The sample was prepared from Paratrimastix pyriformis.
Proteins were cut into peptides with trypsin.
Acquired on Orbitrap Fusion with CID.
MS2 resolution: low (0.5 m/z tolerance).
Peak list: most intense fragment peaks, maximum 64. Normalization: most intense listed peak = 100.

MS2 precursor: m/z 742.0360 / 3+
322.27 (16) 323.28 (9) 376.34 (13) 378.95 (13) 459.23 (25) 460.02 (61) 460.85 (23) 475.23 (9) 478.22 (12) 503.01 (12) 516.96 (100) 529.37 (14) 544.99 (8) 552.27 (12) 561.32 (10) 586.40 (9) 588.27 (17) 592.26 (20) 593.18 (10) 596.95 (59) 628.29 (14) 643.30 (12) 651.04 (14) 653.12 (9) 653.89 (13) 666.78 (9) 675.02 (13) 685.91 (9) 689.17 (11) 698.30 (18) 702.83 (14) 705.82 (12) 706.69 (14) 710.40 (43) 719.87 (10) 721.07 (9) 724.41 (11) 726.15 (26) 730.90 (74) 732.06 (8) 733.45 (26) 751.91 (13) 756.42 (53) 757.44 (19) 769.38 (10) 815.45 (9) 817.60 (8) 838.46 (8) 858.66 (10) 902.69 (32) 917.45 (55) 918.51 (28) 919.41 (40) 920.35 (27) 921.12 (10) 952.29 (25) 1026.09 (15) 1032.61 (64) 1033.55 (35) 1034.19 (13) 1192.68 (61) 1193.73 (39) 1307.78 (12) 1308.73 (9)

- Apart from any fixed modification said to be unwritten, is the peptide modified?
  Yes, it is modified: a TMT 6/10/11-plex tag on the N-terminus and carbamidomethylation on C8.

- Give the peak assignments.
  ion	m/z
y9^2+	516.96
b7 or y9	1032.61
y10 or b8	1192.68
y10^2+ or b8^2+	596.95
y8	917.45
b5	756.42
b6	919.41
b14^2+	902.69
y8 13C	918.51
b6 13C	920.35
b15^2+	952.29
y8^2+	459.23
y5	592.26
b5 13C	757.44
y2	322.27
b10^2+	702.83
b3	529.37
b4	628.29
b9	1307.78
y4	478.22
y5 13C	593.18
b9 13C	1308.73

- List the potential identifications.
  [+229.1629]-SPDVQYIC[+57.0215]DPDLNGVFR
Estimated confidence: 99%

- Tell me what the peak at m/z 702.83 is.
  m/z 702.83: b10^2+, the first 10 residues (SPDVQYICDP), charge 2+.

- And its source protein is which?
  Uncharacterized protein (PAPYR_8162, A0ABQ8UBC9), residues 864 to 880.